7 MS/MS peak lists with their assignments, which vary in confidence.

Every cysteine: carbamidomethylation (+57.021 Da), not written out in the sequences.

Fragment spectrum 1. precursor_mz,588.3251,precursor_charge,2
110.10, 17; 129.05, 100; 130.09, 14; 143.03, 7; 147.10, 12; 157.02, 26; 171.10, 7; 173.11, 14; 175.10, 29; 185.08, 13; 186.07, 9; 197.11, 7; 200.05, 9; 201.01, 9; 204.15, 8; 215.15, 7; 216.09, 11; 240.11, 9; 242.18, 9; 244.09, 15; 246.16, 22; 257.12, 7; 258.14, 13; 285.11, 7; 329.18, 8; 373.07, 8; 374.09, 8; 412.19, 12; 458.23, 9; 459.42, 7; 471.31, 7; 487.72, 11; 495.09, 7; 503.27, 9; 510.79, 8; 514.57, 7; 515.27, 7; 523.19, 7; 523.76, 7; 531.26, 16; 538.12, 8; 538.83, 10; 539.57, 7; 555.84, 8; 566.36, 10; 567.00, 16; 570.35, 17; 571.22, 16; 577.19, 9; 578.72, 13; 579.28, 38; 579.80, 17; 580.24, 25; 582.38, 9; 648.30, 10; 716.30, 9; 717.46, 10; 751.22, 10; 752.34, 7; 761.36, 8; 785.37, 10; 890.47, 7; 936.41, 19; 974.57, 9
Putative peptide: AGRPLCPYLK isolated at M+1
Confidence in the match: 20%
Other contenders: GAD[Methyl]VFLEALAR - 10%; GADVFLE[Methyl]ALAR - 10%
Explained peaks for the first candidate:
110.10, 17 [unassigned]; 129.05, 100 [b2]; 130.09, 14 [unassigned]; 143.03, 7 [unassigned]; 147.10, 12 [y1]; 157.02, 26 [unassigned]; 171.10, 7 [unassigned]; 173.11, 14 [unassigned]; 175.10, 29 [unassigned]; 185.08, 13 [unassigned]; 186.07, 9 [unassigned]; 197.11, 7 [unassigned]; 200.05, 9 [unassigned]; 201.01, 9 [unassigned]; 204.15, 8 [unassigned]; 215.15, 7 [unassigned]; 216.09, 11 [unassigned]; 240.11, 9 [unassigned]; 242.18, 9 [y2-18]; 244.09, 15 [unassigned]; 246.16, 22 [unassigned]; 257.12, 7 [a3]; 258.14, 13 [unassigned]; 285.11, 7 [b3]; 329.18, 8 [unassigned]; 373.07, 8 [unassigned]; 374.09, 8 [unassigned]; 412.19, 12 [unassigned]; 458.23, 9 [unassigned]; 459.42, 7 [unassigned]; 471.31, 7 [unassigned]; 487.72, 11 [unassigned]; 495.09, 7 [unassigned]; 503.27, 9 [y4-17]; 510.79, 8 [unassigned]; 514.57, 7 [unassigned]; 515.27, 7 [unassigned]; 523.19, 7 [unassigned]; 523.76, 7 [y8^2+]; 531.26, 16 [unassigned]; 538.12, 8 [unassigned]; 538.83, 10 [unassigned]; 539.57, 7 [unassigned]; 555.84, 8 [unassigned]; 566.36, 10 [unassigned]; 567.00, 16 [unassigned]; 570.35, 17 [unassigned]; 571.22, 16 [unassigned]; 577.19, 9 [unassigned]; 578.72, 13 [unassigned]; 579.28, 38 [prec-18^2+]; 579.80, 17 [unassigned]; 580.24, 25 [unassigned]; 582.38, 9 [unassigned]; 648.30, 10 [unassigned]; 716.30, 9 [unassigned]; 717.46, 10 [unassigned]; 751.22, 10 [unassigned]; 752.34, 7 [unassigned]; 761.36, 8 [unassigned]; 785.37, 10 [unassigned]; 890.47, 7 [y7]; 936.41, 19 [unassigned]; 974.57, 9 [unassigned]

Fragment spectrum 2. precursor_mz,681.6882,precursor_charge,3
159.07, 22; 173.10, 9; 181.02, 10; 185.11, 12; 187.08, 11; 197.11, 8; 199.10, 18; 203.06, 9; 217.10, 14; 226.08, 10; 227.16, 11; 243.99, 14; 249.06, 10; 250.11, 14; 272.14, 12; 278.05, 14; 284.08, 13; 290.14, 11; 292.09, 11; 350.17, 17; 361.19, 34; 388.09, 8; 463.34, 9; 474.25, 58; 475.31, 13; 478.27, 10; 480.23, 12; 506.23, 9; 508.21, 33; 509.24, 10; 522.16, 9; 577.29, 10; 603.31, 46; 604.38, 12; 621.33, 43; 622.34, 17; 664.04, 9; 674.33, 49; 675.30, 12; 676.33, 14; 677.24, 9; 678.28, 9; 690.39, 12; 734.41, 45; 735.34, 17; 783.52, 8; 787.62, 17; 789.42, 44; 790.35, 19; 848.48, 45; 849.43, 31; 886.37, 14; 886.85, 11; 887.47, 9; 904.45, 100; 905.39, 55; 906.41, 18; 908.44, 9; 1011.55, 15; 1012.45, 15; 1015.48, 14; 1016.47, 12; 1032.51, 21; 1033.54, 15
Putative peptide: SAIVHLINYQDDAELATR[Methyl]
Confidence in the match: 85%
Explained peaks:
159.07, 22 [b2]; 173.10, 9 [unassigned]; 181.02, 10 [unassigned]; 185.11, 12 [unassigned]; 187.08, 11 [unassigned]; 197.11, 8 [unassigned]; 199.10, 18 [unassigned]; 203.06, 9 [unassigned]; 217.10, 14 [unassigned]; 226.08, 10 [unassigned]; 227.16, 11 [unassigned]; 243.99, 14 [unassigned]; 249.06, 10 [unassigned]; 250.11, 14 [unassigned]; 272.14, 12 [b3]; 278.05, 14 [unassigned]; 284.08, 13 [unassigned]; 290.14, 11 [y2]; 292.09, 11 [unassigned]; 350.17, 17 [unassigned]; 361.19, 34 [y3]; 388.09, 8 [unassigned]; 463.34, 9 [unassigned]; 474.25, 58 [y4]; 475.31, 13 [y4 isotope]; 478.27, 10 [unassigned]; 480.23, 12 [a5]; 506.23, 9 [b9^2+]; 508.21, 33 [b5]; 509.24, 10 [b5 isotope]; 522.16, 9 [unassigned]; 577.29, 10 [unassigned]; 603.31, 46 [y5]; 604.38, 12 [y5 isotope]; 621.33, 43 [b6]; 622.34, 17 [b6 isotope]; 664.04, 9 [unassigned]; 674.33, 49 [y6]; 675.30, 12 [y6 isotope]; 676.33, 14 [unassigned]; 677.24, 9 [unassigned]; 678.28, 9 [unassigned]; 690.39, 12 [unassigned]; 734.41, 45 [b7]; 735.34, 17 [b7 isotope]; 783.52, 8 [unassigned]; 787.62, 17 [unassigned]; 789.42, 44 [y7]; 790.35, 19 [y7 isotope]; 848.48, 45 [b8]; 849.43, 31 [b8 isotope]; 886.37, 14 [y15^2+ or y8-18]; 886.85, 11 [unassigned]; 887.47, 9 [unassigned]; 904.45, 100 [y8]; 905.39, 55 [y8 isotope]; 906.41, 18 [unassigned]; 908.44, 9 [unassigned]; 1011.55, 15 [b9]; 1012.45, 15 [unassigned]; 1015.48, 14 [y9-17]; 1016.47, 12 [unassigned]; 1032.51, 21 [y9]; 1033.54, 15 [y9 isotope]

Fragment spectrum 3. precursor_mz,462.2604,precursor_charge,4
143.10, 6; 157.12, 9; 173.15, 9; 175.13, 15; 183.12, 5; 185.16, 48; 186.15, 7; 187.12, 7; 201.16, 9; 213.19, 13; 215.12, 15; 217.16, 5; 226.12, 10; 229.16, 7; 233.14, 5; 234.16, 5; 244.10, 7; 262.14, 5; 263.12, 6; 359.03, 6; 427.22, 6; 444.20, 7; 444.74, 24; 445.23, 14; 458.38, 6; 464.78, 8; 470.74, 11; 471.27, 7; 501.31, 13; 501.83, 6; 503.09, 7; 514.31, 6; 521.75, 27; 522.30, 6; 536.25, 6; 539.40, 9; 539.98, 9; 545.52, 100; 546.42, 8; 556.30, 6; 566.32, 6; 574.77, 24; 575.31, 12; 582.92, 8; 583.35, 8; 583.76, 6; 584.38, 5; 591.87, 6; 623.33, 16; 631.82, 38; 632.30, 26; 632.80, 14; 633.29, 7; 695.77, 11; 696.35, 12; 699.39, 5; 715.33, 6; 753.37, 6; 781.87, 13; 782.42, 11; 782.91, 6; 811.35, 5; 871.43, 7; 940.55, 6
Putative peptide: VLAGDKNFITAE[Methyl]ELRR
Confidence in the match: 40%
Other contenders: VLAGDKNFITAEE[Methyl]LRR - 25%; VLAGDKNFITAEELR[Methyl]R - 20%
Explained peaks for the first candidate:
143.10, 6 [unassigned]; 157.12, 9 [y1-18]; 173.15, 9 [unassigned]; 175.13, 15 [y1]; 183.12, 5 [unassigned]; 185.16, 48 [a2]; 186.15, 7 [unassigned]; 187.12, 7 [unassigned]; 201.16, 9 [unassigned]; 213.19, 13 [b2]; 215.12, 15 [unassigned]; 217.16, 5 [unassigned]; 226.12, 10 [unassigned]; 229.16, 7 [unassigned]; 233.14, 5 [unassigned]; 234.16, 5 [unassigned]; 244.10, 7 [unassigned]; 262.14, 5 [unassigned]; 263.12, 6 [unassigned]; 359.03, 6 [unassigned]; 427.22, 6 [unassigned]; 444.20, 7 [y3]; 444.74, 24 [y7^2+]; 445.23, 14 [unassigned]; 458.38, 6 [unassigned]; 464.78, 8 [unassigned]; 470.74, 11 [b9-18^2+]; 471.27, 7 [unassigned]; 501.31, 13 [y8^2+]; 501.83, 6 [unassigned]; 503.09, 7 [unassigned]; 514.31, 6 [unassigned]; 521.75, 27 [unassigned]; 522.30, 6 [unassigned]; 536.25, 6 [unassigned]; 539.40, 9 [unassigned]; 539.98, 9 [unassigned]; 545.52, 100 [y14^3+]; 546.42, 8 [unassigned]; 556.30, 6 [unassigned]; 566.32, 6 [unassigned]; 574.77, 24 [y9^2+]; 575.31, 12 [unassigned]; 582.92, 8 [unassigned]; 583.35, 8 [unassigned]; 583.76, 6 [unassigned]; 584.38, 5 [unassigned]; 591.87, 6 [unassigned]; 623.33, 16 [unassigned]; 631.82, 38 [y10^2+]; 632.30, 26 [unassigned]; 632.80, 14 [unassigned]; 633.29, 7 [unassigned]; 695.77, 11 [unassigned]; 696.35, 12 [y11^2+]; 699.39, 5 [y5-17]; 715.33, 6 [unassigned]; 753.37, 6 [y12^2+]; 781.87, 13 [y13^2+]; 782.42, 11 [unassigned]; 782.91, 6 [unassigned]; 811.35, 5 [unassigned]; 871.43, 7 [unassigned]; 940.55, 6 [b9-18]

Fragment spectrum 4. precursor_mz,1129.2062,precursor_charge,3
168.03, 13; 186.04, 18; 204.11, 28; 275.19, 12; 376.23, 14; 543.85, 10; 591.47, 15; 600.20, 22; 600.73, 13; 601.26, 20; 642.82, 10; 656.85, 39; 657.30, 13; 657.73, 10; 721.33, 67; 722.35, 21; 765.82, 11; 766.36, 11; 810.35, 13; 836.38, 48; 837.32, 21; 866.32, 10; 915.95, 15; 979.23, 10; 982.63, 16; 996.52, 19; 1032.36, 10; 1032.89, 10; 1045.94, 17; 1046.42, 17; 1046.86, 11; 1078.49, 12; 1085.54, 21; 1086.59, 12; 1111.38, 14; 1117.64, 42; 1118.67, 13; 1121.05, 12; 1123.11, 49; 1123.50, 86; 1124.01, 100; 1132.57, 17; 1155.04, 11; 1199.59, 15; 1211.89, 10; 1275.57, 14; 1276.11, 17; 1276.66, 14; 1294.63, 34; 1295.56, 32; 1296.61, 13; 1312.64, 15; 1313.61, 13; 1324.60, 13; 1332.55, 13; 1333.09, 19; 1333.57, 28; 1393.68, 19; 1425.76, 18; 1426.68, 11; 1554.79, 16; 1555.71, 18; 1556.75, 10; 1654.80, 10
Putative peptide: NTNRDQNLENLIEVNSHVSENKN[Deamidated]GSSNTGAK isolated at M+1
Confidence in the match: 80%
Other contenders: NTNRDQNLENLIEVNSHVSENKNGSSN[Deamidated]TGAK isolated at M+1 - 5%
Explained peaks for the first candidate:
168.03, 13 [unassigned]; 186.04, 18 [unassigned]; 204.11, 28 [unassigned]; 275.19, 12 [y3]; 376.23, 14 [y4]; 543.85, 10 [unassigned]; 591.47, 15 [unassigned]; 600.20, 22 [b10^2+]; 600.73, 13 [unassigned]; 601.26, 20 [unassigned]; 642.82, 10 [unassigned]; 656.85, 39 [b11^2+]; 657.30, 13 [unassigned]; 657.73, 10 [unassigned]; 721.33, 67 [y8]; 722.35, 21 [y8 isotope]; 765.82, 11 [y15^2+]; 766.36, 11 [unassigned]; 810.35, 13 [unassigned]; 836.38, 48 [y9]; 837.32, 21 [y9 isotope]; 866.32, 10 [y17^2+]; 915.95, 15 [y18^2+]; 979.23, 10 [unassigned]; 982.63, 16 [unassigned]; 996.52, 19 [b17^2+]; 1032.36, 10 [unassigned]; 1032.89, 10 [unassigned]; 1045.94, 17 [unassigned]; 1046.42, 17 [b18^2+]; 1046.86, 11 [unassigned]; 1078.49, 12 [y11]; 1085.54, 21 [b9]; 1086.59, 12 [b9 isotope]; 1111.38, 14 [unassigned]; 1117.64, 42 [unassigned]; 1118.67, 13 [unassigned]; 1121.05, 12 [unassigned]; 1123.11, 49 [prec-18^3+]; 1123.50, 86 [unassigned]; 1124.01, 100 [unassigned]; 1132.57, 17 [unassigned]; 1155.04, 11 [unassigned]; 1199.59, 15 [b10]; 1211.89, 10 [unassigned]; 1275.57, 14 [b22^2+]; 1276.11, 17 [unassigned]; 1276.66, 14 [unassigned]; 1294.63, 34 [y13]; 1295.56, 32 [y13 isotope]; 1296.61, 13 [unassigned]; 1312.64, 15 [b11]; 1313.61, 13 [b11 isotope]; 1324.60, 13 [unassigned]; 1332.55, 13 [unassigned]; 1333.09, 19 [b23^2+]; 1333.57, 28 [unassigned]; 1393.68, 19 [y14]; 1425.76, 18 [b12]; 1426.68, 11 [b12 isotope]; 1554.79, 16 [b13]; 1555.71, 18 [b28^2+]; 1556.75, 10 [unassigned]; 1654.80, 10 [unassigned]

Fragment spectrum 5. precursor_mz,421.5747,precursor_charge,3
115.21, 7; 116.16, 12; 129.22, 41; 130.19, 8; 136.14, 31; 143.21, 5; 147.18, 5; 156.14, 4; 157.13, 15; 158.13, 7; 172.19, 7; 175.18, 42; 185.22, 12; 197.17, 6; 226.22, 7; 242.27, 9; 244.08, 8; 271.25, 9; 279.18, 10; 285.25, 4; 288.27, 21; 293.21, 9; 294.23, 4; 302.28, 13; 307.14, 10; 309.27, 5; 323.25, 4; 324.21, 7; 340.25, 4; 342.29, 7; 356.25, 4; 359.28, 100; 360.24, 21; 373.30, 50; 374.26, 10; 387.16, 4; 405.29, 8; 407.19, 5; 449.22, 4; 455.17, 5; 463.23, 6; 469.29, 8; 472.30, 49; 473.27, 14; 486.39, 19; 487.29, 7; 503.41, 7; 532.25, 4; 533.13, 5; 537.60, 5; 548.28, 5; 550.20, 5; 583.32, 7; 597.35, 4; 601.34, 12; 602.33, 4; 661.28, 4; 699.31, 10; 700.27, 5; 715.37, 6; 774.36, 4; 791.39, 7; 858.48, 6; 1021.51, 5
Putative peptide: LKYE[Methyl]NELALR
Confidence in the match: 90%
Explained peaks:
115.21, 7 [unassigned]; 116.16, 12 [unassigned]; 129.22, 41 [unassigned]; 130.19, 8 [unassigned]; 136.14, 31 [Imm-Y]; 143.21, 5 [unassigned]; 147.18, 5 [unassigned]; 156.14, 4 [unassigned]; 157.13, 15 [y1-18]; 158.13, 7 [unassigned]; 172.19, 7 [unassigned]; 175.18, 42 [y1]; 185.22, 12 [unassigned]; 197.17, 6 [unassigned]; 226.22, 7 [unassigned]; 242.27, 9 [b2]; 244.08, 8 [unassigned]; 271.25, 9 [y2-17]; 279.18, 10 [unassigned]; 285.25, 4 [unassigned]; 288.27, 21 [y2]; 293.21, 9 [unassigned]; 294.23, 4 [unassigned]; 302.28, 13 [unassigned]; 307.14, 10 [unassigned]; 309.27, 5 [unassigned]; 323.25, 4 [unassigned]; 324.21, 7 [unassigned]; 340.25, 4 [unassigned]; 342.29, 7 [y3-17]; 356.25, 4 [unassigned]; 359.28, 100 [y3]; 360.24, 21 [y3 isotope]; 373.30, 50 [unassigned]; 374.26, 10 [unassigned]; 387.16, 4 [unassigned]; 405.29, 8 [b3]; 407.19, 5 [unassigned]; 449.22, 4 [unassigned]; 455.17, 5 [unassigned]; 463.23, 6 [unassigned]; 469.29, 8 [unassigned]; 472.30, 49 [y4]; 473.27, 14 [y4 isotope]; 486.39, 19 [unassigned]; 487.29, 7 [unassigned]; 503.41, 7 [unassigned]; 532.25, 4 [unassigned]; 533.13, 5 [unassigned]; 537.60, 5 [unassigned]; 548.28, 5 [b4]; 550.20, 5 [unassigned]; 583.32, 7 [unassigned]; 597.35, 4 [unassigned]; 601.34, 12 [y5]; 602.33, 4 [y5 isotope]; 661.28, 4 [unassigned]; 699.31, 10 [unassigned]; 700.27, 5 [unassigned]; 715.37, 6 [y6]; 774.36, 4 [b6-17]; 791.39, 7 [b6]; 858.48, 6 [y7]; 1021.51, 5 [y8]

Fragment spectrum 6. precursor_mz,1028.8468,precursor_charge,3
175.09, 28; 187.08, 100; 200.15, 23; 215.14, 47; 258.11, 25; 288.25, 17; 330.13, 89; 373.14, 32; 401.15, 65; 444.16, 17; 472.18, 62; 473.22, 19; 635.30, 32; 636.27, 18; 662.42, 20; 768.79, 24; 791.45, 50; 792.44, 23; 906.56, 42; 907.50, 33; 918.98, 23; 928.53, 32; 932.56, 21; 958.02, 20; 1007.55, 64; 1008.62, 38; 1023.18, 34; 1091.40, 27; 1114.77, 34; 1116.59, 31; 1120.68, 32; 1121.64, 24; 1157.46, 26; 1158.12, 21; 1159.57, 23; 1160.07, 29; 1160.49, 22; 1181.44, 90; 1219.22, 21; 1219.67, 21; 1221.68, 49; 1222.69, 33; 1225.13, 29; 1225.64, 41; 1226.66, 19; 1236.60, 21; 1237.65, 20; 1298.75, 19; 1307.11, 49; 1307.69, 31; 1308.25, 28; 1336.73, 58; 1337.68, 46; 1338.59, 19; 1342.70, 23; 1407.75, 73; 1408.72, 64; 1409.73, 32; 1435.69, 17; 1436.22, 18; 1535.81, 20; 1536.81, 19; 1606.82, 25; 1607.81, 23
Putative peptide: DVDAAYMN[Deamidated]KVELQAKADTLTDEINFLR
Confidence in the match: 50%
Other contenders: DVDAAYMNKVELQ[Deamidated]AKADTLTDEINFLR - 35%
Explained peaks for the first candidate:
175.09, 28 [y1]; 187.08, 100 [a2]; 200.15, 23 [unassigned]; 215.14, 47 [b2]; 258.11, 25 [unassigned]; 288.25, 17 [y2]; 330.13, 89 [b3]; 373.14, 32 [unassigned]; 401.15, 65 [b4]; 444.16, 17 [unassigned]; 472.18, 62 [b5]; 473.22, 19 [b5 isotope]; 635.30, 32 [b6]; 636.27, 18 [b6 isotope]; 662.42, 20 [y5]; 768.79, 24 [y13^2+]; 791.45, 50 [y6]; 792.44, 23 [y6 isotope]; 906.56, 42 [y7]; 907.50, 33 [unassigned]; 918.98, 23 [unassigned]; 928.53, 32 [unassigned]; 932.56, 21 [b17^2+]; 958.02, 20 [unassigned]; 1007.55, 64 [y8]; 1008.62, 38 [y8 isotope]; 1023.18, 34 [prec-18^3+]; 1091.40, 27 [unassigned]; 1114.77, 34 [unassigned]; 1116.59, 31 [unassigned]; 1120.68, 32 [y9]; 1121.64, 24 [y9 isotope]; 1157.46, 26 [unassigned]; 1158.12, 21 [unassigned]; 1159.57, 23 [unassigned]; 1160.07, 29 [y20^2+]; 1160.49, 22 [unassigned]; 1181.44, 90 [unassigned]; 1219.22, 21 [unassigned]; 1219.67, 21 [unassigned]; 1221.68, 49 [y10]; 1222.69, 33 [y10 isotope]; 1225.13, 29 [unassigned]; 1225.64, 41 [y21^2+]; 1226.66, 19 [unassigned]; 1236.60, 21 [unassigned]; 1237.65, 20 [unassigned]; 1298.75, 19 [unassigned]; 1307.11, 49 [y22^2+]; 1307.69, 31 [unassigned]; 1308.25, 28 [unassigned]; 1336.73, 58 [y11]; 1337.68, 46 [y11 isotope]; 1338.59, 19 [unassigned]; 1342.70, 23 [y23^2+]; 1407.75, 73 [y12]; 1408.72, 64 [y12 isotope]; 1409.73, 32 [unassigned]; 1435.69, 17 [y25^2+]; 1436.22, 18 [unassigned]; 1535.81, 20 [y13]; 1536.81, 19 [y13 isotope]; 1606.82, 25 [y14]; 1607.81, 23 [y14 isotope]

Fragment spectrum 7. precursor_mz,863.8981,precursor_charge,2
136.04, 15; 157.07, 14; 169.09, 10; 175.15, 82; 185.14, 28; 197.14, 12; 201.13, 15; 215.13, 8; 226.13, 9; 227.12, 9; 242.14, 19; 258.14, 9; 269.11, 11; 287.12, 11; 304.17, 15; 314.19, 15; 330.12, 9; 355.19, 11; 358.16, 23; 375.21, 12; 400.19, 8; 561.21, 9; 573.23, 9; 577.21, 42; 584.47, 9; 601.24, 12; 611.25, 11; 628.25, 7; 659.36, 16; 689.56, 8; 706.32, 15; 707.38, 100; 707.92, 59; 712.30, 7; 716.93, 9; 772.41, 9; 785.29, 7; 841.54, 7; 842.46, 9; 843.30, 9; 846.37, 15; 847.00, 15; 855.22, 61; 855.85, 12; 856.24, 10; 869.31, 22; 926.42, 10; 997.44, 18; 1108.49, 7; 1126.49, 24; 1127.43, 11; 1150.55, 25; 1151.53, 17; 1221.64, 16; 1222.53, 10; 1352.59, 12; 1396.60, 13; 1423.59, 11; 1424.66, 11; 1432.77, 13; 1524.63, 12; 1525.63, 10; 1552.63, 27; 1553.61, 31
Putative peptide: LAEMREQYEAMAER
Confidence in the match: 99%
Explained peaks:
136.04, 15 [Imm-Y]; 157.07, 14 [a2 or y1-18]; 169.09, 10 [unassigned]; 175.15, 82 [y1]; 185.14, 28 [b2]; 197.14, 12 [unassigned]; 201.13, 15 [unassigned]; 215.13, 8 [unassigned]; 226.13, 9 [unassigned]; 227.12, 9 [unassigned]; 242.14, 19 [unassigned]; 258.14, 9 [unassigned]; 269.11, 11 [unassigned]; 287.12, 11 [y2-17]; 304.17, 15 [y2]; 314.19, 15 [b3]; 330.12, 9 [unassigned]; 355.19, 11 [unassigned]; 358.16, 23 [y3-17]; 375.21, 12 [y3]; 400.19, 8 [unassigned]; 561.21, 9 [unassigned]; 573.23, 9 [unassigned]; 577.21, 42 [y5]; 584.47, 9 [unassigned]; 601.24, 12 [b5]; 611.25, 11 [b10^2+]; 628.25, 7 [unassigned]; 659.36, 16 [unassigned]; 689.56, 8 [unassigned]; 706.32, 15 [y6]; 707.38, 100 [y11^2+]; 707.92, 59 [unassigned]; 712.30, 7 [unassigned]; 716.93, 9 [unassigned]; 772.41, 9 [unassigned]; 785.29, 7 [unassigned]; 841.54, 7 [b7-17]; 842.46, 9 [unassigned]; 843.30, 9 [unassigned]; 846.37, 15 [unassigned]; 847.00, 15 [unassigned]; 855.22, 61 [prec-18^2+]; 855.85, 12 [unassigned]; 856.24, 10 [unassigned]; 869.31, 22 [y7]; 926.42, 10 [unassigned]; 997.44, 18 [y8]; 1108.49, 7 [y9-18]; 1126.49, 24 [y9]; 1127.43, 11 [y9 isotope]; 1150.55, 25 [b9]; 1151.53, 17 [b9 isotope]; 1221.64, 16 [b10]; 1222.53, 10 [b10 isotope]; 1352.59, 12 [b11]; 1396.60, 13 [y11-17]; 1423.59, 11 [b12]; 1424.66, 11 [b12 isotope]; 1432.77, 13 [unassigned]; 1524.63, 12 [y12-18]; 1525.63, 10 [unassigned]; 1552.63, 27 [b13]; 1553.61, 31 [b13 isotope]

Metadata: The sample material stems from Homo sapiens. Pilot clinical proteomics study testing whether proteins measured in residual ThinPrep cervical cytology samples (notably MCM3 and EVPL) can discriminate women with no lesion (NILM), ASC-US and low-grade lesion or worse (≥LSIL). These runs are the label-free DDA shotgun analyses of individual patient ThinPrep samples, measured in monthly batches on two Orbitrap instruments; targeted PRM was used for quantification. Protein cleavage by trypsin. Low-resolution MS/MS; allow 0.5 m/z on fragment masses.